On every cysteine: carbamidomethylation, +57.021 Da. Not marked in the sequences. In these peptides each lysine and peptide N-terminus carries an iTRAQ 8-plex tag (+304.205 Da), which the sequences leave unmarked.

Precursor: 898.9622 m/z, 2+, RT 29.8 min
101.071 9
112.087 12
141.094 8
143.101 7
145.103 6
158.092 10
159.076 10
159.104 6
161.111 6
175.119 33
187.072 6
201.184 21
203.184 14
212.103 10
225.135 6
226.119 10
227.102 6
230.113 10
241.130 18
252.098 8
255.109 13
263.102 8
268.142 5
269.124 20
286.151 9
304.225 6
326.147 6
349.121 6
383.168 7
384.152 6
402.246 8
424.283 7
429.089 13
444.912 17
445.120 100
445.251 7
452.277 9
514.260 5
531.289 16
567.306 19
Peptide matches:
  FDAQTGADREVQR 0.90
Modifications: only the fixed ones
Theoretical neutral mass: 1795.9120 Da
Mass error: -1.2 ppm
Matched intensity: 31%
Protein: 26S proteasome regulatory subunit 6B (Psmc4, Q63570)
Position in protein: 275-287
Precursor neutral mass: 1795.910 Da
Fragment annotation:
imm(Q)	101.071
imm(R-NH3)	112.087
y1-NH3	158.092
y1	175.119
TGA-H2O internal	212.103
TGA internal	230.113
y2-NH3	286.151
y3	402.246
a1	424.283
b1	452.277
y4-NH3	514.260
y4	531.289
b2	567.306

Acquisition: The biological source of the sample is Rattus rattus. Sample conditions: material: INS-1E insulinoma cells; strain: INS-1E. Protease used: trypsin. Precursors were fragmented using HCD; instrument: LTQ Orbitrap Velos.